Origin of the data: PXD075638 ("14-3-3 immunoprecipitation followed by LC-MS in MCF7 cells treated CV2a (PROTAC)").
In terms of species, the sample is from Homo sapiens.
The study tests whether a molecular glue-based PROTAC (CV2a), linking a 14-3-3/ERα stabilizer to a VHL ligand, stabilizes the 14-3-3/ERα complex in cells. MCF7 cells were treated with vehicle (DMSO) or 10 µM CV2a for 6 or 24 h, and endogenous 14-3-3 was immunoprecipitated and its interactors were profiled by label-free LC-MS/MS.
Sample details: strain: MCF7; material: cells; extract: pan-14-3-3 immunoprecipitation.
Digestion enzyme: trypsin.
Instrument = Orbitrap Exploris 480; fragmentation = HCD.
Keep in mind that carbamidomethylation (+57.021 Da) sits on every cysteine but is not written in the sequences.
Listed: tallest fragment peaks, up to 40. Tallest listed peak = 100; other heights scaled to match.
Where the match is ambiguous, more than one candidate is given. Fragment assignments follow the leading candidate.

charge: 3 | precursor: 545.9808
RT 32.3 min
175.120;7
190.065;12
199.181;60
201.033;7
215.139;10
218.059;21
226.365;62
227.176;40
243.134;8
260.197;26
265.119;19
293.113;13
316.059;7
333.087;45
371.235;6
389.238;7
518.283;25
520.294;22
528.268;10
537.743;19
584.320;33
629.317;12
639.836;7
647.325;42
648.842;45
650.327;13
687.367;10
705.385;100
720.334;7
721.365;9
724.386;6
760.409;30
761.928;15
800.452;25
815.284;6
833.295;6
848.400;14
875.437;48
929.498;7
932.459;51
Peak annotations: 175.120: y1; 520.294: y10²⁺; 584.320: y11²⁺; 648.842: y12²⁺; 705.385: y13²⁺; 761.928: y14²⁺; 227.176: b2; 724.386: y6-NH3; 639.836: y12-H2O²⁺; 199.181: a2
What it could be:
* LLLEQGAAVAQPNRR (prob. 90%)
Mods: none | Elemental formula: C70H122N24O21 | Calculated mass: 1634.9216 Da | Mass error: -0.7 ppm | Matched intensity: 37% | Cleavages seen: 6 of 14 | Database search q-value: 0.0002 | Species: Homo sapiens | Precursor neutral mass: 1634.921 Da | Order not fixed by the main ion series: G6-R14
Looks chimeric with: CGDLEEELK/2 at m/z 546.75, with 218.059: b2; 260.197: y2; 333.087: b3; 389.238: y3; 518.283: y4; 647.325: y5; 760.409: y6; 833.295: b7; 875.437: y7; 932.459: y8